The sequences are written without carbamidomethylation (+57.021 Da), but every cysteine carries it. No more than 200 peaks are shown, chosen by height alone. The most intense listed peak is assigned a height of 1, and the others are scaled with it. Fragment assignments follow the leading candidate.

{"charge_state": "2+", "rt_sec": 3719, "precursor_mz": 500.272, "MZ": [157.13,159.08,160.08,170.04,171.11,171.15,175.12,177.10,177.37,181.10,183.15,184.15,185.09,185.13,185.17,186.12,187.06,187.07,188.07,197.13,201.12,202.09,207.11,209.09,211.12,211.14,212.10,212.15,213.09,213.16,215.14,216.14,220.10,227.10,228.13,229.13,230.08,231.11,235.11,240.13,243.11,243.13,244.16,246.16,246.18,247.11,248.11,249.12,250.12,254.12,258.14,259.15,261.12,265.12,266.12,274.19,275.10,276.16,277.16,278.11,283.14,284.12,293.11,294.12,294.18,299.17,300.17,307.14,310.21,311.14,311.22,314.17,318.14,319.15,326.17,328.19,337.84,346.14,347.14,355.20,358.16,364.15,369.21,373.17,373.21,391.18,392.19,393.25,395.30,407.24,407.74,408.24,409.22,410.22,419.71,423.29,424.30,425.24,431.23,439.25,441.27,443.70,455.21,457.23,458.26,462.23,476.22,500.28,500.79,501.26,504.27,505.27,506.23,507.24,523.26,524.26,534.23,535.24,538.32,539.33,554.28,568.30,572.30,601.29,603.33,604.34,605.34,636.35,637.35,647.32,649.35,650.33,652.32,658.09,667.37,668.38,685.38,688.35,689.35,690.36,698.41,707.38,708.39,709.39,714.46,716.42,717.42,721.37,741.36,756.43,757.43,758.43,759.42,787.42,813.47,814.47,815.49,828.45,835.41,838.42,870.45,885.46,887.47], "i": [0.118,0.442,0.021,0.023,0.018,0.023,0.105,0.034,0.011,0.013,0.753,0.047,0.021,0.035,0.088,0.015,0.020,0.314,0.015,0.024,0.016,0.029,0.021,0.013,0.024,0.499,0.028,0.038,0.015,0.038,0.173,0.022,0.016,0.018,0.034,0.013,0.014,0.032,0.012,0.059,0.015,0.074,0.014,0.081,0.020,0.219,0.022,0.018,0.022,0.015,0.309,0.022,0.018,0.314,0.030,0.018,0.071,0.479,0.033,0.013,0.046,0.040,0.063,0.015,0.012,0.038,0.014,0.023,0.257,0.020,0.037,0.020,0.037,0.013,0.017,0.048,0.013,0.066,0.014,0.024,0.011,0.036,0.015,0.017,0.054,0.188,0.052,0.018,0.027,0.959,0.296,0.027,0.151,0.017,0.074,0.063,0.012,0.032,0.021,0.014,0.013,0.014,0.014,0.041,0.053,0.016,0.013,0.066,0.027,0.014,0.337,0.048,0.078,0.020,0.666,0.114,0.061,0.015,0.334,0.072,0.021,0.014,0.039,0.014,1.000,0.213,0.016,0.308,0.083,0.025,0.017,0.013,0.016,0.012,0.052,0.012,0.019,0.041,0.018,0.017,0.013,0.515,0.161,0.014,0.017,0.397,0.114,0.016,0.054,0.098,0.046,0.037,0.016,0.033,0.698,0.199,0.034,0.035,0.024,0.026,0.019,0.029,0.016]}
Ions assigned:
| m/z | ion |
|---|---|
| 276.16 | y2 +EK |
| 391.18 | y3 +D |
| 504.27 | y4 +L |
| 603.33 | y5 +V |
| 716.42 | y6 +I |
| 813.47 | y7 +P |
| 407.24 | y7 2+ |
| 187.07 | b2 +GE |
| 284.12 | b3 +P |
| 258.14 | y2-H2O |
| 373.17 | y3-H2O |
| 698.41 | y6-H2O |
| 835.41 | b8-H2O |
| 159.08 | a2 |
| 183.15 | internal PI-CO |
| 185.17 | internal IV-CO |
| 209.09 | internal EP-H2O |
| 211.14 | internal PI |
| 213.16 | internal IV |
| 227.10 | internal EP |
| 310.21 | internal PIV |
| 328.19 | internal VLD |
| 358.16 | internal LDE |
| 423.29 | internal PIVL |
| 439.25 | internal EPIV |
| 441.27 | internal IVLD |
| 457.23 | internal VLDE |
| 538.32 | internal PIVLD |
| 667.37 | internal PIVLDE |
| 160.08 | a2 isotope |
| 184.15 | internal PI-CO isotope |
| 188.07 | b2 isotope |
| 212.15 | internal PI isotope |
| 259.15 | y2-H2O isotope |
| 277.16 | y2 isotope |
| 311.22 | internal PIV isotope |
| 407.74 | y7 2+ isotope |
| 408.24 | y7 2+ 2nd isotope |
| 424.30 | internal PIVL isotope |
| 505.27 | y4 isotope |
| 539.33 | internal PIVLD isotope |
| 604.34 | y5 isotope |
| 605.34 | y5 2nd isotope |
| 717.42 | y6 isotope |
| 814.47 | y7 isotope |
Suggested sequence: GEPIVLDEK (0.99)
Mods: none
Monoisotopic mass: 998.5284 Da
Backbone bonds with an ion: 6 of 8
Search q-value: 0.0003
Species: Aquifex aeolicus
Residues the ladder does not order: G1-E2, E8-K9

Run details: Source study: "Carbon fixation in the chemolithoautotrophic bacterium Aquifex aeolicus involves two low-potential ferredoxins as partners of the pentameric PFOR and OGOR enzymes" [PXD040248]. The sample is from Aquifex aeolicus. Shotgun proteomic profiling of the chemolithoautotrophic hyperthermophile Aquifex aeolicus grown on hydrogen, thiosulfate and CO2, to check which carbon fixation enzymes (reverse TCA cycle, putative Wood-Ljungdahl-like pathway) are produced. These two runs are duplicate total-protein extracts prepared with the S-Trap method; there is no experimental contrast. Protein digestion was performed with trypsin. Instrument = Q Exactive; fragmentation = HCD.